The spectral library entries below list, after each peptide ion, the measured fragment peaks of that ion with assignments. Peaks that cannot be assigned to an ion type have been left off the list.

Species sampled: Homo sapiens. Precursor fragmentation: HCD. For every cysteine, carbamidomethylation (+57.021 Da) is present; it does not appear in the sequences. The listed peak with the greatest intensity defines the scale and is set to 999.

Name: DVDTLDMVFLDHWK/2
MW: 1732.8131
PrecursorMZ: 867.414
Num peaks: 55
120.08 48 imm F
130.09 21 y1-NH3+
147.11 77 y1+
159.09 24 imm W
187.11 937 a2+
187.14 101 internal TL-CO
189.09 96 internal DT-CO
199.07 45 internal DT-H2O
215.10 555 b2+
215.14 59 internal TL
217.08 316 internal DT
229.12 22 internal LD
247.07 24 internal DM
253.09 45 internal DH
312.15 124 internal DTL-H2O
316.15 48 internal VDT
324.15 129 internal HW
330.13 357 b3+
330.17 150 internal DTL
333.19 243 y2+
346.14 75 internal DMV
366.18 22 internal LDH
413.17 390 b4-H2O+
431.18 531 b4+
439.17 46 internal DHW
445.19 257 internal DTLD
470.25 479 y3+
513.25 47 internal FLDH
526.25 164 b5-H2O+
544.26 74 b5+
552.26 41 internal LDHW
567.26 26 y4-H2O+
585.28 277 y4+
595.79 22 y9++
641.28 61 b6-H2O+
659.28 200 b6+
698.36 279 y5+
702.85 58 y11++
751.36 25 y12-H2O++
760.36 58 y12++
772.32 61 b7-H2O+
790.33 95 b7+
827.42 59 y6-H2O+
845.43 854 y6+
871.39 21 b8-H2O+
889.39 54 b8+
926.48 42 y7-H2O+
944.50 482 y7+
1075.54 467 y8+
1172.56 120 y9-H2O+
1190.57 999 y9+
1303.65 362 y10+
1404.70 147 y11+
1501.71 65 y12-H2O+
1519.73 235 y12+
Conf.: 99%

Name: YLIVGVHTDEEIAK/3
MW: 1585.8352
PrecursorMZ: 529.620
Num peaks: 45
110.07 98 imm H
129.10 108 y1-H2O+
130.09 66 y1-NH3+
136.08 999 imm Y
147.11 131 y1+
185.17 146 internal IV-CO
199.18 129 internal LI-CO
200.14 27 y2-H2O+
201.12 17 y2-NH3+
213.16 83 internal IV
218.15 154 y2+
227.18 65 internal LI
237.14 11 internal VH
239.11 15 internal HT
249.16 860 a2+
270.18 132 internal IVG
277.16 287 b2+
294.16 31 internal GVH
331.24 47 y3+
369.25 28 internal IVGV
383.27 12 internal LIVG
390.24 24 b3+
393.23 29 internal VGVH
460.28 25 y4+
462.73 92 y8-H2O++
471.73 248 y8++
475.17 16 internal TDEE
483.19 11 internal HTDE
512.26 21 y9-H2O++
521.27 37 y9++
540.77 53 y10-H2O++
549.78 284 y10++
589.33 51 y5+
590.31 80 y11-H2O++
599.31 418 y11++
646.85 59 y12-H2O++
655.85 482 y12++
704.35 61 y6+
712.40 108 y13++
805.40 205 y7+
924.45 39 y8-H2O+
942.46 256 y8+
1041.53 18 y9+
1098.55 164 y10+
1197.62 44 y11+
Conf.: 99%